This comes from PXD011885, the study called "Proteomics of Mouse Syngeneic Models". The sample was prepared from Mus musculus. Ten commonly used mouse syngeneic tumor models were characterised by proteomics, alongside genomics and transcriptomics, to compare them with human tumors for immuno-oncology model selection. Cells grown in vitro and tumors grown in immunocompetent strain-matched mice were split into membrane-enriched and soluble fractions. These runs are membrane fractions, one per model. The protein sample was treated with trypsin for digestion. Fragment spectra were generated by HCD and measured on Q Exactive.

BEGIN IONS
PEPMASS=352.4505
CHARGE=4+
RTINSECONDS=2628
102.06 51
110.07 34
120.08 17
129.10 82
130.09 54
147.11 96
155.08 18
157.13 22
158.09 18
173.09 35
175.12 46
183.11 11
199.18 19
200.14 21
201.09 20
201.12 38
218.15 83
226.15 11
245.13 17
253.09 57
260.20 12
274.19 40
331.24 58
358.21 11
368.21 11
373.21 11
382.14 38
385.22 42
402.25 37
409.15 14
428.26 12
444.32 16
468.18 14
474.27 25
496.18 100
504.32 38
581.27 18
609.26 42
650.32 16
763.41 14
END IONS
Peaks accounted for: 102.06 is imm. E | 110.07 is imm. H | 158.09 is y1-NH3 | 175.12 is y1 | 226.15 is b2 | 274.19 is y2 | 373.21 is b7-H2O 2+ | 385.22 is y3-NH3 | 402.25 is y3 | 650.32 is b6 | 763.41 is b7
ID: KPHAESLELQVR, probability 0.99
Mods: none
Monoisotopic mass: 1405.7678 Da
Precursor error: +3.6 ppm
Intensity explained: 24%
Backbone bonds with an ion: 6 of 11
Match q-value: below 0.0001
Organism: Mus musculus
Neutral mass: 1405.773 Da